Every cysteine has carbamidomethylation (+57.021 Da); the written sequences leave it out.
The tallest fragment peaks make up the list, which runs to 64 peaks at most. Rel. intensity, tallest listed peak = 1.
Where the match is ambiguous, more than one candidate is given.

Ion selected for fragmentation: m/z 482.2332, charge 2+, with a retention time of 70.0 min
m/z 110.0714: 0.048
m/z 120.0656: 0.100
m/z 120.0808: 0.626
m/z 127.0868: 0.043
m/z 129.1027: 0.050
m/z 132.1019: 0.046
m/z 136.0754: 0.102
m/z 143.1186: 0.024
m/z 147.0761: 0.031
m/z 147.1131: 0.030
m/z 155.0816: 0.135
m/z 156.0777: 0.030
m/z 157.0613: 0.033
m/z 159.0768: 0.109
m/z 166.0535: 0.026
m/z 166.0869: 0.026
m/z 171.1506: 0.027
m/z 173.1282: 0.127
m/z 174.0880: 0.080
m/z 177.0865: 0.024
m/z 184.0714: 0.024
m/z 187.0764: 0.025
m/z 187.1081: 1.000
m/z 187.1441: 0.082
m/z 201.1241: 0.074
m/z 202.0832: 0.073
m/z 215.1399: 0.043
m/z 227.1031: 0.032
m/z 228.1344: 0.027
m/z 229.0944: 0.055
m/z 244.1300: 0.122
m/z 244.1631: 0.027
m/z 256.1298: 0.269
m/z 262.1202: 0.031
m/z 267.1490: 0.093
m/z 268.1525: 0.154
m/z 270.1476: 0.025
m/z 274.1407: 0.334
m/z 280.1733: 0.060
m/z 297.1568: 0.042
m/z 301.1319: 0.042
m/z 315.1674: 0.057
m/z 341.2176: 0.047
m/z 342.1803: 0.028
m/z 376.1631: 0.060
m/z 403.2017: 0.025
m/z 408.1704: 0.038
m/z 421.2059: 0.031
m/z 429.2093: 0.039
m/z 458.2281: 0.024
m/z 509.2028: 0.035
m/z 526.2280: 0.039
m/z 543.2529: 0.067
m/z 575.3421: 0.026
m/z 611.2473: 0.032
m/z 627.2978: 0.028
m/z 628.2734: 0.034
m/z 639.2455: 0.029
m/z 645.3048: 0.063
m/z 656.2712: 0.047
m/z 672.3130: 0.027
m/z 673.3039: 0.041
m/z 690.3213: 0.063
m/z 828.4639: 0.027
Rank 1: NSLNNFPGT
Confidence: confident
Also possible: nothing close
Mods: none | Error: +6.3 ppm | Share of listed intensity explained: 41% | Measured neutral mass: 962.452 Da | Peptide ends: one end was not made by the enzyme | Residues the ladder does not order: N1-S2
Peak labels:
m/z 110.0714: 0.048 = none
m/z 120.0656: 0.100 = y1
m/z 120.0808: 0.626 = imm F
m/z 127.0868: 0.043 = none
m/z 129.1027: 0.050 = none
m/z 132.1019: 0.046 = none
m/z 136.0754: 0.102 = none
m/z 143.1186: 0.024 = none
m/z 147.0761: 0.031 = none
m/z 147.1131: 0.030 = none
m/z 155.0816: 0.135 = none
m/z 156.0777: 0.030 = none
m/z 157.0613: 0.033 = none
m/z 159.0768: 0.109 = y2-H2O
m/z 166.0535: 0.026 = none
m/z 166.0869: 0.026 = none
m/z 171.1506: 0.027 = none
m/z 173.1282: 0.127 = none
m/z 174.0880: 0.080 = a2
m/z 177.0865: 0.024 = y2
m/z 184.0714: 0.024 = b2-H2O
m/z 187.0764: 0.025 = none
m/z 187.1081: 1.000 = none
m/z 187.1441: 0.082 = none
m/z 201.1241: 0.074 = none
m/z 202.0832: 0.073 = b2
m/z 215.1399: 0.043 = none
m/z 227.1031: 0.032 = none
m/z 228.1344: 0.027 = none
m/z 229.0944: 0.055 = none
m/z 244.1300: 0.122 = none
m/z 244.1631: 0.027 = none
m/z 256.1298: 0.269 = y3-H2O
m/z 262.1202: 0.031 = none
m/z 267.1490: 0.093 = none
m/z 268.1525: 0.154 = none
m/z 270.1476: 0.025 = none
m/z 274.1407: 0.334 = y3
m/z 280.1733: 0.060 = none
m/z 297.1568: 0.042 = b3-H2O
m/z 301.1319: 0.042 = none
m/z 315.1674: 0.057 = b3
m/z 341.2176: 0.047 = none
m/z 342.1803: 0.028 = internal-LNN
m/z 376.1631: 0.060 = internal-NNF
m/z 403.2017: 0.025 = y4-H2O
m/z 408.1704: 0.038 = none
m/z 421.2059: 0.031 = y4
m/z 429.2093: 0.039 = b4
m/z 458.2281: 0.024 = none
m/z 509.2028: 0.035 = none
m/z 526.2280: 0.039 = b5-NH3
m/z 543.2529: 0.067 = b5
m/z 575.3421: 0.026 = none
m/z 611.2473: 0.032 = none
m/z 627.2978: 0.028 = none
m/z 628.2734: 0.034 = none
m/z 639.2455: 0.029 = none
m/z 645.3048: 0.063 = none
m/z 656.2712: 0.047 = none
m/z 672.3130: 0.027 = b6-H2O
m/z 673.3039: 0.041 = b6-NH3
m/z 690.3213: 0.063 = b6
m/z 828.4639: 0.027 = none

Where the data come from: Organism(s): Danio rerio. Experimental condition: material: gut; genotype: wild type. Cleavage enzyme: trypsin. Measured on Orbitrap Exploris 480 (HCD).